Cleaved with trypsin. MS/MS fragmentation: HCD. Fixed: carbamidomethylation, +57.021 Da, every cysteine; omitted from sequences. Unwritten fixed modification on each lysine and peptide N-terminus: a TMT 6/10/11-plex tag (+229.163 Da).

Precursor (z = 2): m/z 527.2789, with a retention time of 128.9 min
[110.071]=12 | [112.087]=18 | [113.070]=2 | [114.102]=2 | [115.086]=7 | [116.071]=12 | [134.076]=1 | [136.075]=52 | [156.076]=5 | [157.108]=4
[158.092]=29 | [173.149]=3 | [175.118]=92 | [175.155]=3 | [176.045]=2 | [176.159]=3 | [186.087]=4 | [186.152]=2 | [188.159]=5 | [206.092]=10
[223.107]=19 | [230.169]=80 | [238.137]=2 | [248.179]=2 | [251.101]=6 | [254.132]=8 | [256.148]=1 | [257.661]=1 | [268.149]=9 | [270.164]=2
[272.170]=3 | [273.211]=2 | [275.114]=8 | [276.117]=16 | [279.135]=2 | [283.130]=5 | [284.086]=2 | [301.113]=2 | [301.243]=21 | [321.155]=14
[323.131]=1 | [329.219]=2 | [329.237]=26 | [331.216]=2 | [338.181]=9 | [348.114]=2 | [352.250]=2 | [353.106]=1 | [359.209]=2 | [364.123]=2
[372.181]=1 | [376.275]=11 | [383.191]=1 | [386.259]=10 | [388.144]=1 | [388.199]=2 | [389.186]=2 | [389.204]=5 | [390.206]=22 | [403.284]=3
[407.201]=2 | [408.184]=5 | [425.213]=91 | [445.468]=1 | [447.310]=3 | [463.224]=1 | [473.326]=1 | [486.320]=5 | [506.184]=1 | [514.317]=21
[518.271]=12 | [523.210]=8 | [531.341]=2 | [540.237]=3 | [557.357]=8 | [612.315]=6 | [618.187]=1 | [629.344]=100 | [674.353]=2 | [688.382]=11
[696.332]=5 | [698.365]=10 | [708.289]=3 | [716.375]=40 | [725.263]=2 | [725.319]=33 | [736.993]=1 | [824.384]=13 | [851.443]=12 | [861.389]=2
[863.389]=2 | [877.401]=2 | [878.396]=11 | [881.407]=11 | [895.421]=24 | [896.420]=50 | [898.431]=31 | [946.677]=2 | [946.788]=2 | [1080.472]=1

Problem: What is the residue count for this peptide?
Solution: Number of residues: 7.

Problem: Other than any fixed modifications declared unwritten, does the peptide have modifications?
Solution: The answer is no.

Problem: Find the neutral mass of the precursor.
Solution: Neutral mass: 1052.543 Da; formula: (m/z − 1.00728) × 2.

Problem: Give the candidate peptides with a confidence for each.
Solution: {"VGQDSYR": "very high, 99%"}

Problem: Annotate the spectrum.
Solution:
immonium R-NH3 112.087
immonium Y 136.075
y1-H2O 157.108
y1-NH3 158.092
y1 175.118
int. GQ 186.087
int. SY-CO 223.107
tag ion 230.169
int. SY 251.101
int. GQD 301.113
a1 301.243
y2-NH3 321.155
b1 329.237
y2 338.181
b2 386.259
int. GQDS 388.144
y3-H2O 407.201
y3-NH3 408.184
y3 425.213
a3 486.320
b3 514.317
prec-H2O++ 518.271
y4-NH3 523.210
y4 540.237
b4-NH3 612.315
b4 629.344
a5 688.382
b5-H2O 698.365
y6-NH3 708.289
b5 716.375
y6 725.319

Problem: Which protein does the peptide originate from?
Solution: Uncharacterized protein (CHLRE_12g511750v5, A8IKV8), residues 197 to 203.

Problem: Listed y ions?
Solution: y1, y2, y3, y4 and y6.

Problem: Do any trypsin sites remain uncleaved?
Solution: No site was missed.